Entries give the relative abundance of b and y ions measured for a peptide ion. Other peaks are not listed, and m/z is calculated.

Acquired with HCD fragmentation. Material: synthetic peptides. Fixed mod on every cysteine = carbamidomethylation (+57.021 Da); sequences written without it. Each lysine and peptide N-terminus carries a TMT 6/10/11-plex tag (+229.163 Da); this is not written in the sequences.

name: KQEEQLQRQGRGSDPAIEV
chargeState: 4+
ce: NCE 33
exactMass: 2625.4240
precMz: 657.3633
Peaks
700.3834 10000 <b14+++>
756.4134 2000 <b16+++>
528.3028 1700 <y5>
794.1081 1200 <b17+++>
837.1223 1000 <b18+++>
118.0863 500 <y1>
247.1288 300 <y2>
487.2896 300 <b4++>
294.2177 200 <b1++>
360.2129 200 <y3>
422.7683 200 <b3++>
500.2963 200 <b8+++>
827.4370 200 <y15++>
614.0233 100 <b11+++>
732.7344 100 <b15+++>
//

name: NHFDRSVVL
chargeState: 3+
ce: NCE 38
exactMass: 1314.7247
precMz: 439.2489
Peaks
493.7539 10000 <b6++>
450.2379 9702 <b5++>
344.2131 7500 <b1>
543.2881 5498 <b7++>
132.1019 5000 <y1>
481.2720 4500 <b2>
743.3674 2300 <b4>
241.1397 1899 <b2++>
372.1873 1500 <b4++>
688.3988 1500 <y6>
231.1703 1200 <y2>
835.4672 1200 <y7>
573.3719 800 <y5>
628.3405 700 <b3>
592.8223 600 <b8++>
314.6739 300 <b3++>
986.5005 200 <b6>
1085.5690 200 <b7>
//

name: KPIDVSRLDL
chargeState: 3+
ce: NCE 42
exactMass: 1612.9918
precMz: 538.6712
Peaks
456.7996 10000 <b4++>
294.2177 4800 <b1++>
1027.5782 3201 <y9>
702.4145 3101 <y6>
506.3338 2000 <b5++>
549.8498 1801 <b6++>
587.4281 1200 <b1>
817.4414 1200 <y7>
247.1288 900 <y2>
399.2861 900 <b3++>
132.1019 600 <y1>
603.3461 500 <y5>
930.5255 500 <y8>
342.7441 400 <b2++>
516.3140 200 <y4>
627.9003 200 <b7++>
514.2928 100 <y9++>
912.5919 100 <b4>
//

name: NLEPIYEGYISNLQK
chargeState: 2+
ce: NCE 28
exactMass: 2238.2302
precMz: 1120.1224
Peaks
586.3398 10000 <b3>
1653.9049 2500 <y12>
457.2972 2100 <b2>
376.2757 1801 <y1>
1151.6622 1801 <y8>
818.4933 1600 <y5>
344.2131 1500 <b1>
1088.5825 1500 <b7>
796.4766 1400 <b5>
504.3343 1300 <y2>
1443.7681 1100 <y10>
931.5774 1000 <y6>
617.4184 700 <y3>
959.5400 700 <b6>
1280.7048 700 <y9>
1308.6674 700 <b9>
731.4613 600 <y4>
1421.7513 500 <b10>
683.3926 400 <b4>
827.4561 400 <y12++>
1094.6407 300 <y7>
1145.6040 300 <b8>
1735.9104 200 <b13>
1782.9475 200 <y13>
1622.8263 100 <b12>
//

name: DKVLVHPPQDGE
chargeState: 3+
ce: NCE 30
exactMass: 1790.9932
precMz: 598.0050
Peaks
575.8711 10000 <b6++>
642.2729 5200 <y6>
507.3416 4500 <b5++>
457.8074 1801 <b4++>
545.2202 900 <y5>
1013.6760 500 <b5>
401.2654 300 <b3++>
345.1971 200 <b1>
624.3975 200 <b7++>
914.6075 200 <b4>
148.0604 100 <y1>
205.0819 100 <y2>
351.7312 100 <b2++>
448.1674 100 <y4>
//

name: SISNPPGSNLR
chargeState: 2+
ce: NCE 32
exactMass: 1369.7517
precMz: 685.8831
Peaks
631.3613 10000 <b4>
740.4050 8198 <y7>
941.4799 3899 <y9>
317.2022 3201 <b1>
175.1190 2700 <y1>
430.2863 2700 <b2>
517.3184 2600 <b3>
1054.5640 1899 <y10>
854.4479 1600 <y8>
643.3522 1300 <y6>
1083.5632 1100 <b9>
1196.6472 1100 <b10>
728.4140 900 <b5>
288.2030 700 <y2>
969.5203 500 <b8>
882.4882 400 <b7>
546.2994 300 <y5>
370.7061 200 <y7++>
402.2459 100 <y3>
//

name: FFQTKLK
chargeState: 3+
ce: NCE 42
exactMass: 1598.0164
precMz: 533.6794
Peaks
376.2757 10000 <y1>
377.2386 8398 <b1>
489.3598 6099 <y2>
611.8998 5801 <y6++>
524.3070 3799 <b2>
652.3656 3101 <b3>
538.3656 2900 <y5++>
555.8392 2400 <b5++>
474.3363 2100 <y4++>
423.8125 1300 <y3++>
753.4133 1300 <b4>
947.6653 800 <y4>
846.6177 600 <y3>
1075.7240 300 <y5>
1222.7924 200 <y6>
//

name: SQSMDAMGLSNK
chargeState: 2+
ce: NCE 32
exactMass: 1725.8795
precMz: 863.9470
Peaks
778.3603 10000 <b5>
376.2757 7202 <y1>
949.5338 7202 <y7>
577.3507 4199 <y3>
747.4562 4199 <y5>
849.3974 3401 <b6>
317.2022 2600 <b1>
980.4379 2600 <b7>
878.4967 2500 <y6>
490.3187 2400 <y2>
1037.4594 2300 <b8>
1150.5435 2200 <b9>
445.2608 2100 <b2>
532.2928 2100 <b3>
1282.6333 2000 <y10>
1064.5608 1801 <y8>
690.4348 1700 <y4>
1351.6184 1600 <b11>
663.3333 1500 <b4>
1195.6012 1300 <y9>
1237.5754 800 <b10>
1410.6919 600 <y11>
//

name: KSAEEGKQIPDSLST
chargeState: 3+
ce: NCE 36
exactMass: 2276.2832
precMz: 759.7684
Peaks
773.4638 10000 <b8++>
830.0059 5879 <b9++>
936.0457 3234 <b11++>
709.4345 2793 <b7++>
207.0975 2059 <y2>
437.7736 1911 <b4++>
979.5617 1617 <b12++>
619.2933 1324 <y6>
120.0655 1176 <y1>
502.2949 1176 <b5++>
373.2523 882 <b3++>
587.4281 735 <b1>
337.7337 588 <b2++>
874.5399 588 <b4>
1003.5825 588 <b5>
1060.6039 588 <b6>
294.2177 441 <b1++>
530.8056 294 <b6++>
745.4973 294 <b3>
1036.1038 294 <b13++>
674.4601 147 <b2>
//

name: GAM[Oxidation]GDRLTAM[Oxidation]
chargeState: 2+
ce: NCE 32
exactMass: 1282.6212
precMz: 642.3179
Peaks
166.0532 10000 <y1>
559.7949 10000 <b9++>
607.3232 8501 <y5>
677.3126 7500 <b5>
237.0903 4500 <y2>
358.2288 3501 <b2>
417.2105 3501 <b6++>
524.2764 3501 <b8++>
779.3716 3501 <y7>
287.1917 2500 <b1>
505.2642 2500 <b3>
473.7525 1500 <b7++>
833.4137 1500 <b6>
//

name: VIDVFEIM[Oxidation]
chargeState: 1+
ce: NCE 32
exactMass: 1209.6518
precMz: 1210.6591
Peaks
932.5291 10000 <b6>
557.3496 9399 <b3>
656.4180 5000 <b4>
803.4865 4199 <b5>
1045.6132 3701 <b7>
329.2386 2200 <b1>
442.3227 1801 <b2>
279.1373 300 <y2>
166.0532 200 <y1>
555.2483 100 <y4>
//

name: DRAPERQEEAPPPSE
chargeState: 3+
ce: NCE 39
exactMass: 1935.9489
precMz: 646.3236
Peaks
670.8414 10000 <b9++>
706.3600 10000 <b10++>
429.1980 7057 <y4>
332.1452 2940 <y3>
606.3201 2353 <b8++>
148.0604 1764 <y1>
526.2507 1764 <y5>
754.8864 1764 <b11++>
251.1528 1176 <b2++>
345.1971 1176 <b1>
477.7696 1176 <b6++>
235.0925 588 <y2>
399.7190 588 <b5++>
//